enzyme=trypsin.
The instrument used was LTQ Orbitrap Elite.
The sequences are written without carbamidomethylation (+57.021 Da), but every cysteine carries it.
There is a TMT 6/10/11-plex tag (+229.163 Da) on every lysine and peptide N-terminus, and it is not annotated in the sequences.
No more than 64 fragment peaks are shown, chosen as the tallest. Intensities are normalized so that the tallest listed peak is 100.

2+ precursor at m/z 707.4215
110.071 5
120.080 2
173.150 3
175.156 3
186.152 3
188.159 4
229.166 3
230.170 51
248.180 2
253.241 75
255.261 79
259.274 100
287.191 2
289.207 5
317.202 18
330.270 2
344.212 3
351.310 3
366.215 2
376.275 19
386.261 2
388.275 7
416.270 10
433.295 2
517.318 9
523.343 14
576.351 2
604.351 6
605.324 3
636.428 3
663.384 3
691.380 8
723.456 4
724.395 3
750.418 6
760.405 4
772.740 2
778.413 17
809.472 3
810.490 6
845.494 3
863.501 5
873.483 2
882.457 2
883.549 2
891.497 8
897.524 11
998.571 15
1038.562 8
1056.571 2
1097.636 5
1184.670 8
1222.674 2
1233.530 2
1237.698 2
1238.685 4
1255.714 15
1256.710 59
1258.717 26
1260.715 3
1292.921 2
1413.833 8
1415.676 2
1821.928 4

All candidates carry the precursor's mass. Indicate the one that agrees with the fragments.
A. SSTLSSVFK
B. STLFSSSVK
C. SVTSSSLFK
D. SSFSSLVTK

C: SVTSSSLFK.

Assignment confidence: 0.99
Ion assignments: 230.170 -> intact tag; 376.275 -> y1; 317.202 -> b1; 778.413 -> b6; 998.571 -> y7; 523.343 -> y2; 897.524 -> y6; 416.270 -> b2; 517.318 -> b3; 691.380 -> b5; 891.497 -> b7; 1038.562 -> b8; 1413.833 -> precursor; 388.275 -> a2; 604.351 -> b4; 750.418 -> a6; 810.490 -> y5; 289.207 -> a1; 863.501 -> a7; 1097.636 -> y8; 723.456 -> y4; 760.405 -> b6-H2O; 663.384 -> a5; 636.428 -> y3; 873.483 -> b7-H2O; 120.080 -> imm F; 576.351 -> a4